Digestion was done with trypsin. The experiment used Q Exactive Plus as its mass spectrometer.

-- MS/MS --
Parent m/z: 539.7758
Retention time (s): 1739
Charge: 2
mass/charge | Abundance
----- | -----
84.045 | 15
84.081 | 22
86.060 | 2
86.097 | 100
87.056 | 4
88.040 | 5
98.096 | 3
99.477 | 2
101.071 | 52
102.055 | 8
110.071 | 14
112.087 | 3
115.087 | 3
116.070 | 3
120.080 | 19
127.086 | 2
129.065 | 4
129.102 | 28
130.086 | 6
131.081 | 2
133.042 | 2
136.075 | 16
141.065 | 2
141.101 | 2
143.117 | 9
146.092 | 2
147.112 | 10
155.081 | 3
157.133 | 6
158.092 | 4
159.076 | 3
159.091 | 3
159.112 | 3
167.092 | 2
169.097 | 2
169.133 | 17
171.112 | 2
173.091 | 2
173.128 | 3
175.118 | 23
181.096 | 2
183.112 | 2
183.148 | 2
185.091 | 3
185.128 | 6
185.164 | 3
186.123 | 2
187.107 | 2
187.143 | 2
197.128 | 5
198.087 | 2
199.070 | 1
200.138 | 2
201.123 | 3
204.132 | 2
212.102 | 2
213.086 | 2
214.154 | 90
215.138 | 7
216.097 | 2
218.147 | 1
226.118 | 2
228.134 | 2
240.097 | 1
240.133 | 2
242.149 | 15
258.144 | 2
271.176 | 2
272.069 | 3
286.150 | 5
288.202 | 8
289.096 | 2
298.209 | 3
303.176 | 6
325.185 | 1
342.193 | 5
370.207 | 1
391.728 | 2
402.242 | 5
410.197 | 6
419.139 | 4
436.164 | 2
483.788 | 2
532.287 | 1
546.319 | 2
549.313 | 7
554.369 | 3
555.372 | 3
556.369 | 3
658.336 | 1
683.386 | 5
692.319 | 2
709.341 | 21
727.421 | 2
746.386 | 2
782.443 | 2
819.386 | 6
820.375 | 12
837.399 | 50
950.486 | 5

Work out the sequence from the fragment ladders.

The precursor at m/z 539.7758, charge 2+, has a neutral mass of 1077.537 Da.

We read the y series from the C-terminus, starting from water plus a proton (19.018):
y1 175.118: +156.100 = R
y2 303.176: +128.058 = Q
y3 402.242: +99.066 = V
y4 549.313: +147.071 = F
y5 709.341: +160.028 = C(+57.02)
y6 837.399: +128.058 = Q
y7 950.486: +113.087 = L/I
Beyond the last y ion, up to the whole peptide (MH+): 128.06 = A with the terminal +57.02

b ladder (N-terminus first), start = proton (1.007):
b1 129.065: +128.058 = A with the terminal +57.02
b2 242.149: +113.084 = L/I
b3 370.207: +128.058 = Q

Answer: the peptide is (+57.02)-AIQC(+57.02)FVQR, with calculated mass 1077.539 Da. These steps cannot tell L from I.

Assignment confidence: probable
What each peak is: 175.118: y_1 +R; 303.176: y_2 +Q; 402.242: y_3 +V; 549.313: y_4 +F; 709.341: y_5 +C(+57.02); 837.399: y_6 +Q; 950.486: y_7 +I; 129.065: b_1 +(+57.02)-A; 242.149: b_2 +I; 370.207: b_3 +Q; 158.092: y_1-NH3; 286.150: y_2-NH3; 532.287: y_4-NH3; 692.319: y_5-NH3; 820.375: y_6-NH3; 101.071: a_1; 214.154: a_2; 200.138: internal VQ-CO; 228.134: internal VQ; 289.096: internal QC(+57.02); 436.164: internal QC(+57.02)F; 84.045: imm Q-NH3; 86.097: imm L/I; 112.087: imm R-NH3; 120.080: imm F; 133.042: imm C(cam)